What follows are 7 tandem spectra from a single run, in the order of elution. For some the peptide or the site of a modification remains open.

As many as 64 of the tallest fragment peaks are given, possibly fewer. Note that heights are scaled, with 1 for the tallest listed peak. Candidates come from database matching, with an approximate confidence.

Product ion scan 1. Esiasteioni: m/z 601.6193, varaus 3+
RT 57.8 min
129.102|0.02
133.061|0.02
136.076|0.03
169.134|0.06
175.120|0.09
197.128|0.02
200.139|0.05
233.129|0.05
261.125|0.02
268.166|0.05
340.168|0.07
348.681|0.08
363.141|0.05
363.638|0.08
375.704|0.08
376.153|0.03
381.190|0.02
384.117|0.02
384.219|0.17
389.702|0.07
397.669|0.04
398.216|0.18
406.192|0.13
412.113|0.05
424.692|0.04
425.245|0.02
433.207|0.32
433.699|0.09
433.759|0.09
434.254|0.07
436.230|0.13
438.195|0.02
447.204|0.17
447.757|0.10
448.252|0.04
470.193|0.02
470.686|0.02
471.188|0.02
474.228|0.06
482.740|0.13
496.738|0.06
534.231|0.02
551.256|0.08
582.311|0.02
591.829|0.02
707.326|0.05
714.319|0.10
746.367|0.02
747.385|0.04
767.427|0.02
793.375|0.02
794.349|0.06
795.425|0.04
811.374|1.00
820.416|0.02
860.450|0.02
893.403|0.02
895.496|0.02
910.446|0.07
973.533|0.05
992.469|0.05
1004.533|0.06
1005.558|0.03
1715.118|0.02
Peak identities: imm Y (136.076), internal VP-CO (169.134), y1+ (175.120), internal VP (197.128), internal PY-CO (233.129), internal PY (261.125), b6-H3PO4++ (348.681), internal PYD (376.153), b6++ (397.669), b7-H3PO4++ (398.216), y6++ (406.192), y3+ (436.230), b7-H2O++ (438.195), b7++ (447.204), b8++ (496.738), y4-NH3+ (534.231), y4+ (551.256), b5-H3PO4+ (582.311), y5+ (714.319), y6-NH3+ (794.349), b7-H3PO4+ (795.425), y6+ (811.374), b7+ (893.403), y7+ (910.446), b8+ (992.469)
Best match: KNRNS(ph)NVVPYDFNR
Confidence: 0.95
Precursor error: +5.5 ppm

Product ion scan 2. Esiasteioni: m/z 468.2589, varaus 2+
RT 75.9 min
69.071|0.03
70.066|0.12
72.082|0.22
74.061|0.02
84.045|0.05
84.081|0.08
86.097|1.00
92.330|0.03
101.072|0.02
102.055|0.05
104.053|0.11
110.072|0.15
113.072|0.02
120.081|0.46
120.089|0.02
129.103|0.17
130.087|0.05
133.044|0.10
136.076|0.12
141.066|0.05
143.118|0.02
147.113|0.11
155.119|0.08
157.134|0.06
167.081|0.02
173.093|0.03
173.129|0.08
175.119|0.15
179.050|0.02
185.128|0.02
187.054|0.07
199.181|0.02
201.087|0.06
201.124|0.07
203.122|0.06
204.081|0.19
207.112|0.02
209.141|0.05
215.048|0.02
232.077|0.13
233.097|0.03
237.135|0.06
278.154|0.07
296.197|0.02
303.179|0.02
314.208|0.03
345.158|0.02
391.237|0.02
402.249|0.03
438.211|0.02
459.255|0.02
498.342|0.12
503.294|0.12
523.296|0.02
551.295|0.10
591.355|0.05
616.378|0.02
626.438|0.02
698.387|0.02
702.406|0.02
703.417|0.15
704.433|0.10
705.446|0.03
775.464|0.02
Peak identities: imm K-NH3 (84.081), imm L/I (86.097), imm M (104.053), y1-H2O+ (129.103), y1-NH3+ (130.087), a1+ (133.044), y1+ (147.113), a2+ (204.081), b2+ (232.077), y2+ (278.154), internal ISI-H2O (296.197), internal ISI (314.208), b3+ (345.158), y3+ (391.237), precursor-H2O++ (459.255), y5+ (591.355), y6+ (704.433), y7+ (775.464)
Best match: C(cam)AISILMK
Confidence: 0.80

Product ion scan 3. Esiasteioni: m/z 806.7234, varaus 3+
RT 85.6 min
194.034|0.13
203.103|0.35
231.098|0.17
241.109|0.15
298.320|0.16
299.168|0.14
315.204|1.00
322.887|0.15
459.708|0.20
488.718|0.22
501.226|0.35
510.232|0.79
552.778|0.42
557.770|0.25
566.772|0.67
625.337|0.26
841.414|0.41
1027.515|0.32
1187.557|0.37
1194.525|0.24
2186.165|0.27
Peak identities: a2+ (203.103), b2+ (231.098), y3+ (315.204), b8++ (459.708), b9-H2O++ (501.226), b9++ (510.232), b10-H2O++ (557.770), b10++ (566.772), y5+ (625.337), y7+ (841.414), y9+ (1027.515), y10+ (1187.557)
Best match: TEALN(deam)HHNTLVC(cam)SVTDFYPAK
Confidence: 0.60
Lower-ranked matches: TEALNHHN(deam)TLVC(cam)SVTDFYPAK (confidence 0.25)
The doubt is over which residue is modified.

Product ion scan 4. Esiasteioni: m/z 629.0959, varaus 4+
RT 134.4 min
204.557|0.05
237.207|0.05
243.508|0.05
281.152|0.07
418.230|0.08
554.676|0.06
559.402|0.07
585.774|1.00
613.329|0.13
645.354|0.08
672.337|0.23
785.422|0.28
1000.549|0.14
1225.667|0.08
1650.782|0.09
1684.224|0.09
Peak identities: y4+ (418.230), y12++ (613.329), y6+ (645.354), b6+ (672.337), b7+ (785.422), y10+ (1000.549), y12+ (1225.667)
Best match: LPEFGQLILFEPQGGLQNIAAEK selected as M+1
Confidence: 0.90

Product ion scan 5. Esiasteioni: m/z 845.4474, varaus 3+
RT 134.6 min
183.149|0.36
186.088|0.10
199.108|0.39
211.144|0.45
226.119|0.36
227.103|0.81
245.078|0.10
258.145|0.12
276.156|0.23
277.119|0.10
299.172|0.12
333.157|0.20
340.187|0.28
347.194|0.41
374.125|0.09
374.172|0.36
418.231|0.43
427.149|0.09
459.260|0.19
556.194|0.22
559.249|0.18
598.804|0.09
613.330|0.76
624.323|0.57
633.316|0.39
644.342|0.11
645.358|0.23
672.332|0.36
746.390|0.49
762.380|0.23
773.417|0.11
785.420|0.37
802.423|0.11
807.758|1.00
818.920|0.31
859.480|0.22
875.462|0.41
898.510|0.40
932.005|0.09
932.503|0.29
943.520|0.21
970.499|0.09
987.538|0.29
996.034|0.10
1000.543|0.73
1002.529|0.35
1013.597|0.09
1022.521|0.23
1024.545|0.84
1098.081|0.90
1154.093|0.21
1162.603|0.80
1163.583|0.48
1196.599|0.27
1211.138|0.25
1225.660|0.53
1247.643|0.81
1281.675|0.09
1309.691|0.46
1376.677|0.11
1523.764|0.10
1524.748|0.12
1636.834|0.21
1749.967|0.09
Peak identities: a2+ (183.149), internal GQ (186.088), internal PE-CO (199.108), b2+ (211.144), internal PQ (226.119), internal PE (227.103), y2-H2O+ (258.145), y2+ (276.156), internal EF (277.119), internal GQL (299.172), internal FGQ (333.157), b3+ (340.187), y3+ (347.194), internal PEF (374.172), y4+ (418.231), internal PEFGQ (559.249), y12++ (613.330), a6+ (644.342), y6+ (645.358), b6+ (672.332), y14++ (762.380), y7+ (773.417), b7+ (785.420), y22+++ (807.758), y15++ (818.920), y16++ (875.462), b8+ (898.510), y17++ (932.005), y9+ (943.520), y18++ (996.034), y10+ (1000.543), y19++ (1024.545), y20++ (1098.081), y21-NH3++ (1154.093), y21++ (1162.603), y22++ (1211.138), y12+ (1225.660), b11+ (1309.691), y13+ (1376.677), y14+ (1523.764), y15+ (1636.834)
Best match: LPEFGQLILFEPQGGLQNIAAEK and a sodium ion in place of a proton (+21.982 Da), position not fixed by the fragments
Confidence: 0.90

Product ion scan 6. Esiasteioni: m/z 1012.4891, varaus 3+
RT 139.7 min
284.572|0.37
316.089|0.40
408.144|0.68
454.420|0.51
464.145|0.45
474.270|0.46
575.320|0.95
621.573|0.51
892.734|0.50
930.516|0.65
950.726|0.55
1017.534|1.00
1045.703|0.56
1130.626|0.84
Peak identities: internal DYE (408.144), y4+ (474.270), y5+ (575.320), y8+ (930.516), y9+ (1017.534), y10+ (1130.626)
Best match: ELAEQYEMEIFDYELLSQNLTQQAK selected as M+2
Confidence: 0.55

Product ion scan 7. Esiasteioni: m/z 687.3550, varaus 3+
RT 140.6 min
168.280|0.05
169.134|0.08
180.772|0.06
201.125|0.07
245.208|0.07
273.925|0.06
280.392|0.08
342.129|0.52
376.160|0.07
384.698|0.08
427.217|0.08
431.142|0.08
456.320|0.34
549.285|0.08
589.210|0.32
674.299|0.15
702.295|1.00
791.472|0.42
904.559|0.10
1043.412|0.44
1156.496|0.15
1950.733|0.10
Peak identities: internal PED (342.129), y4+ (456.320), b5+ (589.210), a6+ (674.299), b6+ (702.295), y7+ (791.472), y8+ (904.559), b9+ (1043.412), b10+ (1156.496)
Best match: M(ox)GE(-h2o)SWIPEDLLTFSPVLK
Confidence: 0.20
Lower-ranked matches: M(ox)GES(-h2o)WIPEDLLTFSPVLK (confidence 0.15)
The doubt is over which residue is modified.

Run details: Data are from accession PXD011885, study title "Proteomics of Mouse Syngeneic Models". The sample comes from Mus musculus. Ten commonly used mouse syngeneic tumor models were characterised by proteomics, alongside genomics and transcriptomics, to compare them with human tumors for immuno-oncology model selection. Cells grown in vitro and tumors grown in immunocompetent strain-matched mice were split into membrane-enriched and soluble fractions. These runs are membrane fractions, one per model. Protease: trypsin. Tandem mass spectra were obtained on Q Exactive by means of HCD fragmentation.